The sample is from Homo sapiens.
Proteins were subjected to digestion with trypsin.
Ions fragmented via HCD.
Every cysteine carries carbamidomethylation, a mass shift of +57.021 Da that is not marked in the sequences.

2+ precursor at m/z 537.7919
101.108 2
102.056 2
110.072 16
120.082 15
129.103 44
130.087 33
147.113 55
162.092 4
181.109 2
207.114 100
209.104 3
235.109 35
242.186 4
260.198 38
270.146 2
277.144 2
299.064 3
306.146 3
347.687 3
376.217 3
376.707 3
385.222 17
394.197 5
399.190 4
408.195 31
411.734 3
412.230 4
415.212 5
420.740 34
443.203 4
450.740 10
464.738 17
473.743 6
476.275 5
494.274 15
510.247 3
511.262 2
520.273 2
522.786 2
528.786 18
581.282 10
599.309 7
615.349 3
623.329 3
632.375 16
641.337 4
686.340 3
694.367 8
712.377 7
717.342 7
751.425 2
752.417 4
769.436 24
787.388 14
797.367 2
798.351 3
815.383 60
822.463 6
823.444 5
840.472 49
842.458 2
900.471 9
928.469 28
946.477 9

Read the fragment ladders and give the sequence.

The precursor, m/z 537.7919 with charge state 2+, has neutral mass 1073.569 Da.

The y ladder begins at 19.018 (water plus a proton) and is read from the C-terminus:
y1 147.113: +128.095 = K
y2 260.198: +113.085 = L/I
y4 476.275: +216.077 = perhaps D + T, or E + S (order unknown)
y5 632.375: +156.100 = R
y6 769.436: +137.061 = H
y7 840.472: +71.036 = A
Beyond the last y ion, up to the whole peptide (MH+): 234.10 = perhaps A + Y, or F + S, or H + P (order unknown)

b ions read from the N-terminal end; the starting point is a proton (1.007):
b2 235.109: +234.102 = perhaps A + Y, or F + S, or H + P (order unknown)
b3 306.146: +71.037 = A
b4 443.203: +137.057 = H
b5 599.309: +156.106 = R
b6 686.340: +87.031 = S
b7 815.383: +129.043 = E
b8 928.469: +113.086 = L/I
Last b -> MH+ - H2O (whole peptide): 128.10 = K

What the steps support is {234.102}AHRSELK; they leave the rest open. Leu and Ile weigh the same, so both are written L.

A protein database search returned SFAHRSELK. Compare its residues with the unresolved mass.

234.102 = SF (calculated 234.100)
Whole peptide: calculated 1073.562 Da, measured 1073.569.

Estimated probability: 0.99
What each peak is:
- a2, 207.114
- b7, 815.383
- y1, 147.113
- y7, 840.472
- y1-H2O, 129.103
- y2, 260.198
- b2, 235.109
- y7^2, 420.740
- y1-NH3, 130.087
- b7^2, 408.195
- b8, 928.469
- y6, 769.436
- p-H2O^2, 528.786
- y6^2, 385.222
- b8^2, 464.738
- imm(H), 110.072
- y5, 632.375
- imm(F), 120.082
- y8^2, 494.274
- a7, 787.388
- a8, 900.471
- b5, 599.309
- y7-H2O, 822.463
- y7-NH3, 823.444
- a4, 415.212
- y4, 476.275
- y7-NH3^2, 412.230
- b7-H2O^2, 399.190
- b4, 443.203
- y2-H2O, 242.186
- b3, 306.146
- y6-H2O^2, 376.217
- b6, 686.340
- b7-NH3, 798.351
- y7-H2O^2, 411.734
- HRSE internal, 510.247
- AH internal, 209.104
- y5-NH3, 615.349
- y6-NH3^2, 376.707
- y6-H2O, 751.425
- imm(E), 102.056
- AH-CO internal, 181.109
- imm(K), 101.108
- b7-H2O, 797.367